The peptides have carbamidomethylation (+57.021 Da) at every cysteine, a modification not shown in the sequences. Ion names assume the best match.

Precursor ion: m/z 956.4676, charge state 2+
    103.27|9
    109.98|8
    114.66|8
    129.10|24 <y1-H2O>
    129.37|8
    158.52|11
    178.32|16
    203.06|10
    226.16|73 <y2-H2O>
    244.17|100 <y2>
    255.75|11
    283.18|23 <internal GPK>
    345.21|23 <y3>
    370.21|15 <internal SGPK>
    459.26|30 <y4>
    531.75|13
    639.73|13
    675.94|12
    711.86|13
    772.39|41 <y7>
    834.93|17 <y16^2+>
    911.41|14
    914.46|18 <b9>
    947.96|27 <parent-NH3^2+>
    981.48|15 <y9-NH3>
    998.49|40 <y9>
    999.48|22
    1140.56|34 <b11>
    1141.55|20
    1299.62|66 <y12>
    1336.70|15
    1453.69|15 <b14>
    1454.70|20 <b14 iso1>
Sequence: GWSGPKPGFPEPTN[+0.9840]NTPK
ID confidence: 90%
Intensity explained: 74% | Protein match: Double-stranded RNA-binding protein Staufen homolog 2 (STAU2, Q9NUL3) | Location: 393-410 | Organism: Homo sapiens | Measured neutral mass: 1910.921 Da | Order not shown by the fragments: G1-W2, S3-K6, P7-F9, P10-E11, P12-N14, P17-K18

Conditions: The material is from Homo sapiens. The digestion used trypsin. Acquisition was done on Orbitrap Fusion Lumos.